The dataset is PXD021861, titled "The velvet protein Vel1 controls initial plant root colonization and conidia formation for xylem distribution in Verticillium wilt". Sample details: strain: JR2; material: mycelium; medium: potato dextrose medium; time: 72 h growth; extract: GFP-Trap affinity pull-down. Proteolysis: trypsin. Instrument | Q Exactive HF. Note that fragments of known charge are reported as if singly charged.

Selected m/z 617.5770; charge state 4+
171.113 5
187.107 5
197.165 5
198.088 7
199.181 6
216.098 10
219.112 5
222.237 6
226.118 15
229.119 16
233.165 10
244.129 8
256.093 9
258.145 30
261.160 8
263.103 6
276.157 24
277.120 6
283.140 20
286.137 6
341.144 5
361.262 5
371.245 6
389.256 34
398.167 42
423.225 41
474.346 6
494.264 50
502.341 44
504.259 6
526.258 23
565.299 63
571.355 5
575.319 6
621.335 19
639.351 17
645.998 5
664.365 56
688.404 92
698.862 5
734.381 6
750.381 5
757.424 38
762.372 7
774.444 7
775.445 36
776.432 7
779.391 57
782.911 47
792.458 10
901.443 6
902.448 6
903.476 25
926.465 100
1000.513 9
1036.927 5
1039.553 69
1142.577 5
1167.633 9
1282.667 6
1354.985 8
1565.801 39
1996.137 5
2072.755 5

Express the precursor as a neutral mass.
2466.279 Da [(m/z − 1.00728) × 4].

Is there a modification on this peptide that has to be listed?
No.

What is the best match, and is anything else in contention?
#1 KFIIDASQPANDKIFDVAAFEK: 99%

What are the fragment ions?
- y2, 276.157
- y3, 423.225
- y4, 494.264
- y5, 565.299
- y6, 664.365
- y7, 779.391
- y8, 926.465
- y9, 1039.553
- y10, 1167.633
- y11, 1282.667
- y12^2, 698.862
- y13^2, 734.381
- y14^2, 782.911
- b3, 389.256
- b4, 502.341
- b6, 688.404
- b7, 775.445
- y2-H2O, 258.145
- y7-NH3, 762.372
- y10-H2O^2, 575.319
- b3-H2O, 371.245
- b7-H2O, 757.424
- a3, 361.262
- a4, 474.346
- internal VA, 171.113
- internal SQ-H2O, 198.088
- internal SQ, 216.098
- internal AF, 219.112
- internal QP, 226.118
- internal ID, 229.119
- internal FI-CO, 233.165
- internal DK, 244.129
- internal FI, 261.160
- internal FD, 263.103
- internal FE, 277.120
- internal PAN, 283.140
- internal PAND, 398.167
- internal PANDKI, 639.351

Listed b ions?
b3, b4, b6 and b7.

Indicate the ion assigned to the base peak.
Ion y8 is the peak at m/z 926.465: the last 8 residues (FDVAAFEK), charge 1+.

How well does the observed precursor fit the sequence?
Theory gives m/z 617.5771; the error is then -0.2 ppm.